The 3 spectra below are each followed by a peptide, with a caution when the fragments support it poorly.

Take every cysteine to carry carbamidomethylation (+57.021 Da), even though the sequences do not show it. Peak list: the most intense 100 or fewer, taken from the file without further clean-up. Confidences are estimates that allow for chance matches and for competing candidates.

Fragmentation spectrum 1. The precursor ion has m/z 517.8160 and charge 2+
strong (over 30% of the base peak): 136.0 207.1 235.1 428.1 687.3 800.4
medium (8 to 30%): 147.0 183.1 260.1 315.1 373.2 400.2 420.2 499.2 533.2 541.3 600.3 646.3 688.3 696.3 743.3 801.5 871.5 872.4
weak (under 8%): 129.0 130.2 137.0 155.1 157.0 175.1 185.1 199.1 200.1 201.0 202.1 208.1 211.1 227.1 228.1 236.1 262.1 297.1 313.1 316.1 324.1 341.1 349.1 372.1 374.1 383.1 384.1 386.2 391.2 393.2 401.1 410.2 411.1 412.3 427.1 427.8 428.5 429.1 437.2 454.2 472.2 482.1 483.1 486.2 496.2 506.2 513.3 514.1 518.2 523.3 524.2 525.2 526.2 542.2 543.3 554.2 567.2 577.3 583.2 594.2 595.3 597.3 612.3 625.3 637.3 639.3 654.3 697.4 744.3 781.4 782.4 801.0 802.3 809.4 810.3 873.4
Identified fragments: 147.0 y1; 260.1 y2; 373.2 y3; 486.2 y4; 600.3 y5; 687.3 y6; 800.4 y7; 871.5 y8; 235.1 b2; 207.1 a2; 374.1 y3 M+1; 688.3 y6 M+1; 872.4 y8 M+1
Plausible peptides:
1. YALSNLLIK	high
Calculated mass: 1033.6172 Da | Precursor mass error: +0.3 ppm | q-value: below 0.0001

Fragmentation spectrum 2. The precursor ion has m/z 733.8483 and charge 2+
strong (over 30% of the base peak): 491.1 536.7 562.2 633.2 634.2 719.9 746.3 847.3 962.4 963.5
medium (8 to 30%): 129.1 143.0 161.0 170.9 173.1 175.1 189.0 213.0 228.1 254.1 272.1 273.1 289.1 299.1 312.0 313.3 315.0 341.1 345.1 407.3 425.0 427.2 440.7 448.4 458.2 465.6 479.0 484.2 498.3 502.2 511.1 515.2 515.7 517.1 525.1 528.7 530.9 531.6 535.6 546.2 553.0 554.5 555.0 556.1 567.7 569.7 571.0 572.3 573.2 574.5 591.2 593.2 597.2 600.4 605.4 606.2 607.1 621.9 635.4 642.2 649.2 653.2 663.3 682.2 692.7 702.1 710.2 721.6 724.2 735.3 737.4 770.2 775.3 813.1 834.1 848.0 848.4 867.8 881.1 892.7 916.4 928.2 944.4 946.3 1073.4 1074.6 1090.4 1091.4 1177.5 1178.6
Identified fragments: 546.2 b5; 633.2 b6; 746.3 b7; 175.1 b2 or y1
Plausible peptides:
1. SSQDQSLSSLMQR	fairly high
Calculated mass: 1465.6831 Da | Precursor mass error: -0.7 ppm | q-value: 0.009

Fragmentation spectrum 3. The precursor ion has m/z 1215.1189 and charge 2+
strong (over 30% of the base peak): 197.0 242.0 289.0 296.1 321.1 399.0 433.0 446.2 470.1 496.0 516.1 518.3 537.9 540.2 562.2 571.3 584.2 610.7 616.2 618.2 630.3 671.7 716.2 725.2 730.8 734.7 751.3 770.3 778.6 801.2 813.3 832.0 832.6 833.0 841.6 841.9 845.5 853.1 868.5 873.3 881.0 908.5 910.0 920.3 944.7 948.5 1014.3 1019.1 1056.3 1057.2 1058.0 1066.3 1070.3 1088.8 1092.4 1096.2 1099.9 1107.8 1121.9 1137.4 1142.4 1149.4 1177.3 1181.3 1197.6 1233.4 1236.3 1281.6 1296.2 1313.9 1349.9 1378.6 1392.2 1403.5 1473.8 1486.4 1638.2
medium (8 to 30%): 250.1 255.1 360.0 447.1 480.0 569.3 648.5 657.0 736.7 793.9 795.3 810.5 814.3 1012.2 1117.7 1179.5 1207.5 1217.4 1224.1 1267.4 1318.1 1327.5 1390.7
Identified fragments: 446.2 y4; 770.3 y7; 1197.6 y11; 736.7 y14^2; 360.0 b4; 1473.8 b15
Plausible peptides:
1. SNGTTATPVQAFGQIADNPIGLEK	medium

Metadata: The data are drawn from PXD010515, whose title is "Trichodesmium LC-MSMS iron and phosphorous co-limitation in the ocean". The biological source of the sample is Trichodesmium erythraeum IMS101. Digestion enzyme: trypsin. Instrument of acquisition: Orbitrap Fusion. Expect fragment mass errors of up to 0.5 m/z.